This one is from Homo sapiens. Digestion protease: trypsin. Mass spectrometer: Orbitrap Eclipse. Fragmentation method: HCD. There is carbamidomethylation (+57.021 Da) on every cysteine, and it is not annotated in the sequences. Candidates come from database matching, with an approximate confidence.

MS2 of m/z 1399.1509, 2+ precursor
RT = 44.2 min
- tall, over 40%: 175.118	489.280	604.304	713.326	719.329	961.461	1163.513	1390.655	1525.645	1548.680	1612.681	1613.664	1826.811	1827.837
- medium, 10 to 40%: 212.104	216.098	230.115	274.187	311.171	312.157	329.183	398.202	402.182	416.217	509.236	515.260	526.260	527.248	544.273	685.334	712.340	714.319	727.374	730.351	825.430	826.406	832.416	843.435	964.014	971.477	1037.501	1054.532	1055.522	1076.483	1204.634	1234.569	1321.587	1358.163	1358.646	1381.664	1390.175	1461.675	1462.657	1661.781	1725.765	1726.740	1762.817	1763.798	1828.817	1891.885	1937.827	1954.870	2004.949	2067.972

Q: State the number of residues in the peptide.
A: Peptide length = 25 residues.

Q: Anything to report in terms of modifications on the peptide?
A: Yes. The peptide carries the following: oxidation on M13.

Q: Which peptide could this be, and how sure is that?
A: QTVSQWLQTLSGM[+15.9949]SASDELDDSQVR (0.99)

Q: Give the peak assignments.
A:
175.118: y1
212.104: b2-18
216.098: int SQ
230.115: b2
274.187: y2
311.171: b3-18
312.157: b3-17
329.183: b3
398.202: b4-18
416.217: b4
489.280: y4
515.260: int SQWL
526.260: b5-18
527.248: b5-17
544.273: b5
604.304: y5
712.340: b6-18
713.326: b6-17
719.329: y6
730.351: b6
825.430: b7-18
826.406: b7-17
832.416: y7
843.435: b7
961.461: y8
1054.532: b9-18
1055.522: b9-17
1076.483: y9
1163.513: y10
1234.569: y11
1321.587: y12
1390.655: precursor-17(2+)
1525.645: y14
1548.680: y15-64
1612.681: y15
1725.765: y16
1762.817: y17-64
1826.811: y17
1937.827: y18-17
1954.870: y18
2067.972: y19